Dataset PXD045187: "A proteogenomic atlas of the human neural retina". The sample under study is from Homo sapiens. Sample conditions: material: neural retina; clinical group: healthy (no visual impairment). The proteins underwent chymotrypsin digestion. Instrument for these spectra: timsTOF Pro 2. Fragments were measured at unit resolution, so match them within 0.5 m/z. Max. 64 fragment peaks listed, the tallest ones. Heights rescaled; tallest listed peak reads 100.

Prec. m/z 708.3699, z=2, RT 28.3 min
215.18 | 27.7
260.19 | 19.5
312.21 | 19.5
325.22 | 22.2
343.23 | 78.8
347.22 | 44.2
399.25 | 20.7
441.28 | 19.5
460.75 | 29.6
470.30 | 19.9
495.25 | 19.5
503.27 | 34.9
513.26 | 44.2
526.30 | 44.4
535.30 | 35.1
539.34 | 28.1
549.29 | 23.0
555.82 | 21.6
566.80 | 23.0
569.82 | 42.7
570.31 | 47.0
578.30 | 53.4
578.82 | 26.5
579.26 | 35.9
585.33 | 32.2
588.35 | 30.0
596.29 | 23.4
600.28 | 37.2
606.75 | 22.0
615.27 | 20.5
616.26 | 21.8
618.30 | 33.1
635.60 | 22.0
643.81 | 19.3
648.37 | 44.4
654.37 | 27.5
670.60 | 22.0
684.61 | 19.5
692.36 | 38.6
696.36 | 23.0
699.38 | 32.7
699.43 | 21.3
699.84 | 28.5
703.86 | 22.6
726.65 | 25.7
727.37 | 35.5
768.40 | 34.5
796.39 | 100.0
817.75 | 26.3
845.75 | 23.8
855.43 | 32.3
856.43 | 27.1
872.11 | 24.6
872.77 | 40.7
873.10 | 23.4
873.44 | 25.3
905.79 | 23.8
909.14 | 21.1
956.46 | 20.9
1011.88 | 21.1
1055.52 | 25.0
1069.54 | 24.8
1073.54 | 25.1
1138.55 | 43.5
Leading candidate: TLQPVDNSTISLQ
Est. probability: 99%
PTMs: none
Elemental formula: C60H102N16O23
Calculated monoisotopic mass: 1414.7304 Da
Mass error: -3.6 ppm
Matched intensity: 27%
Protein match: Calponin-3 (CNN3, Q15417)
Species: Homo sapiens
Neutral mass: 1414.725 Da
Termini: one end was not made by the enzyme
Matched peaks: {"b2": 215.18, "y2": 260.19, "b3-18": 325.22, "b3": 343.23, "y3": 347.22, "b5": 539.34, "y6": 648.37, "b6": 654.37, "precursor-18^2": 699.38, "b7": 768.40, "b8": 855.43, "b9": 956.46, "y10-18": 1055.52, "b10": 1069.54, "y10": 1073.54, "b11-18": 1138.55}